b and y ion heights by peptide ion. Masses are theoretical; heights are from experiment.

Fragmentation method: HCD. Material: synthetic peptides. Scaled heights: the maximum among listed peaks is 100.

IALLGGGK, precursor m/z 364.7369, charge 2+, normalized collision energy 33
[615.382]=80.0 (y7+);
[544.345]=41.2 (y6+);
[431.261]=62.5 (y5+);
[318.177]=100.0 (y4+);
[298.213]=6.0 (b3+);
[261.156]=43.2 (y3+);
[204.134]=37.4 (y2+);
[185.128]=38.5 (b2+);
[147.113]=51.9 (y1+)

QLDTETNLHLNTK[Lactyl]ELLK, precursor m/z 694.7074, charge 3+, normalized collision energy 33
[1280.757]=14.5 (y10+);
[1167.673]=64.4 (y9+);
[1030.614]=86.2 (y8+);
[920.986]=75.0 (y15++);
[917.530]=69.4 (y7+);
[911.963]=16.3 (b15++);
[863.473]=29.3 (y14++);
[812.949]=39.9 (y13++);
[803.487]=21.6 (y6+);
[748.428]=66.2 (y12++);
[702.440]=15.7 (y5+);
[697.904]=15.4 (y11++);
[690.841]=17.1 (b12++);
[640.882]=20.8 (y10++);
[584.340]=53.8 (y9++);
[502.324]=23.4 (y4+);
[373.281]=42.1 (y3+);
[357.177]=26.2 (b3+);
[260.197]=76.2 (y2+);
[242.150]=45.7 (b2+);
[187.144]=37.8 (y3++);
[147.113]=100.0 (y1+)

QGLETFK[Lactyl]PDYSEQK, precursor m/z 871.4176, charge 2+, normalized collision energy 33
[1556.748]=1.3 (y12+);
[1443.664]=6.4 (y11+);
[1314.621]=12.6 (y10+);
[1213.573]=10.9 (y9+);
[1066.505]=25.4 (y8+);
[866.389]=100.0 (y7+);
[769.336]=4.6 (y6+);
[654.309]=19.9 (y5+);
[533.756]=1.5 (y8++);
[491.246]=12.2 (y4+);
[428.214]=5.2 (b4+);
[404.214]=3.2 (y3+);
[299.171]=15.1 (b3+);
[275.171]=5.5 (y2+);
[186.087]=13.7 (b2+);
[147.113]=7.3 (y1+)

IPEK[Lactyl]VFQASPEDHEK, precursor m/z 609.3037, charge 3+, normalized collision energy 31
[1187.533]=1.0 (y10+);
[1040.464]=0.8 (y9+);
[985.535]=1.6 (b8+);
[914.498]=5.7 (b7+);
[912.406]=6.5 (y8+);
[856.910]=1.2 (y14++);
[841.369]=5.3 (y7+);
[808.384]=100.0 (y13++);
[786.440]=6.4 (b6+);
[754.337]=19.0 (y6+);
[743.862]=30.2 (y12++);
[707.348]=3.0 (b12++);
[657.284]=2.2 (y5+);
[639.371]=13.4 (b5+);
[540.303]=3.6 (b4+);
[536.787]=1.7 (b9++);
[528.241]=2.0 (y4+);
[520.736]=1.0 (y9++);
[493.271]=2.7 (b8++);
[457.753]=4.7 (b7++);
[413.214]=8.6 (y3+);
[393.723]=6.7 (b6++);
[377.672]=11.8 (y6++);
[340.187]=0.8 (b3+);
[329.146]=0.3 (y5++);
[276.155]=2.5 (y2+);
[270.655]=2.1 (b4++);
[211.144]=0.3 (b2+);
[147.113]=21.2 (y1+)

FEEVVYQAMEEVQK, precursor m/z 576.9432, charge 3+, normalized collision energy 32
[1224.593]=1.7 (y10+);
[1125.525]=7.1 (y9+);
[966.457]=10.8 (b8+);
[962.461]=9.2 (y8+);
[895.420]=1.3 (b7+);
[834.403]=100.0 (y7+);
[791.377]=2.1 (y13++);
[767.361]=10.8 (b6+);
[763.365]=56.0 (y6+);
[632.325]=62.2 (y5+);
[604.298]=54.2 (b5+);
[505.229]=93.4 (b4+);
[503.282]=45.4 (y4+);
[481.734]=1.7 (y8++);
[406.161]=53.7 (b3+);
[382.186]=11.9 (y6++);
[374.240]=24.2 (y3+);
[277.118]=56.3 (b2+);
[275.171]=45.2 (y2+);
[147.113]=62.5 (y1+);
[138.089]=2.3 (y2++)

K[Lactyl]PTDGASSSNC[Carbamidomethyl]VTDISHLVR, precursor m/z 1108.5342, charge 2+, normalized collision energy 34
[1702.818]=18.1 (y16+);
[1039.589]=34.5 (y9+);
[940.521]=64.9 (y8+);
[839.473]=29.2 (y7+);
[729.341]=7.6 (b7+);
[724.446]=100.0 (y6+);
[642.309]=23.9 (b6+);
[611.362]=76.4 (y5+);
[571.272]=9.3 (b5+);
[524.330]=35.1 (y4+);
[514.251]=42.2 (b4+);
[399.224]=38.0 (b3+);
[387.271]=27.1 (y3+);
[298.176]=46.3 (b2+);
[274.187]=14.9 (y2+);
[175.119]=36.0 (y1+)

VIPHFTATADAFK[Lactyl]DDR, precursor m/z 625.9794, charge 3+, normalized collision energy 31
[1471.758]=5.2 (b13+);
[1429.659]=6.0 (y12+);
[1282.591]=1.1 (y11+);
[1271.642]=1.9 (b12+);
[1181.543]=7.1 (y10+);
[1124.573]=18.8 (b11+);
[1110.506]=3.6 (y9+);
[1053.536]=11.9 (b10+);
[1009.458]=21.9 (y8+);
[938.509]=1.5 (b9+);
[938.421]=29.0 (y7+);
[832.389]=15.3 (y14++);
[823.394]=43.4 (y6+);
[793.896]=1.1 (b14++);
[766.425]=8.4 (b7+);
[752.357]=100.0 (y5+);
[736.383]=7.4 (b13++);
[695.388]=6.2 (b6+);
[636.325]=1.9 (b12++);
[605.289]=96.3 (y4+);
[469.714]=4.8 (y7++);
[447.271]=8.4 (b4+);
[412.201]=14.5 (y6++);
[405.173]=60.8 (y3+);
[376.682]=26.6 (y5++);
[348.197]=10.7 (b6++);
[303.148]=0.9 (y4++);
[290.146]=59.2 (y2+);
[213.160]=49.2 (b2+);
[175.119]=95.5 (y1+)

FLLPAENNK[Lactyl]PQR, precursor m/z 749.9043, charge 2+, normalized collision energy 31
[1238.649]=8.2 (y10+);
[1125.565]=98.8 (y9+);
[1099.578]=0.6 (b9+);
[1028.512]=19.4 (y8+);
[957.475]=26.1 (y7+);
[828.432]=13.8 (y6+);
[785.419]=0.2 (b7+);
[714.389]=6.6 (y5+);
[619.828]=14.5 (y10++);
[600.346]=11.7 (y4+);
[563.286]=91.7 (y9++);
[542.334]=0.6 (b5+);
[514.760]=0.8 (y8++);
[471.297]=4.0 (b4+);
[414.720]=0.6 (y6++);
[400.230]=41.0 (y3+);
[374.244]=9.4 (b3+);
[303.178]=2.6 (y2+);
[261.160]=100.0 (b2+);
[175.119]=26.8 (y1+)